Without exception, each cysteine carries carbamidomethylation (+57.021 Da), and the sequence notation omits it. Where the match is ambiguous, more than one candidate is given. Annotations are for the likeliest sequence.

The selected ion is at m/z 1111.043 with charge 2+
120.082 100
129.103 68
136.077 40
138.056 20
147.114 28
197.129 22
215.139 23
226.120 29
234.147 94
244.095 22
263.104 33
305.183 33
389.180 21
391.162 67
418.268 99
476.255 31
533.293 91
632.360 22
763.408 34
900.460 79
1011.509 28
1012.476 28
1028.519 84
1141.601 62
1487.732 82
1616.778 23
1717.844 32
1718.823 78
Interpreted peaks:
- 120.082: Imm-F
- 418.268: y_4
- 234.147: y_2
- 533.293: y_5
- 1028.519: y_9
- 1487.732: y_13
- 900.460: y_8
- 129.103: y_1-H2O
- 391.162: b_4
- 1141.601: y_10
- 763.408: y_7
- 263.104: b_2
- 305.183: y_3
- 1717.844: y_15
- 147.114: y_1
- 1011.509: y_9-NH3
- 1616.778: y_14
- 215.139: internal LT
- 197.129: internal LT-H2O
- 632.360: y_6
- 244.095: internal DAG
Ranking: {"FDAGLTESQMIQHMVDLASK": "secure"}
Chemical formula: C95H153N25O32S2; Monoisotopic mass: 2220.0555 Da; Intensity explained: 82%; Bonds covered: 15 of 19; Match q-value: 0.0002; Measured neutral mass: 2220.071 Da

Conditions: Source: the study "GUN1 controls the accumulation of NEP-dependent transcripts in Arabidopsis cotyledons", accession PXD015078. The sample derives from Arabidopsis thaliana. Experimental condition: strain: Col-0; genotype: wild type; material: seedlings (cotyledons); treatment: none (no lincomycin); time: 6 days after sowing; extract: soluble protein fraction. Digestion: trypsin. Acquisition instrument: Q Exactive.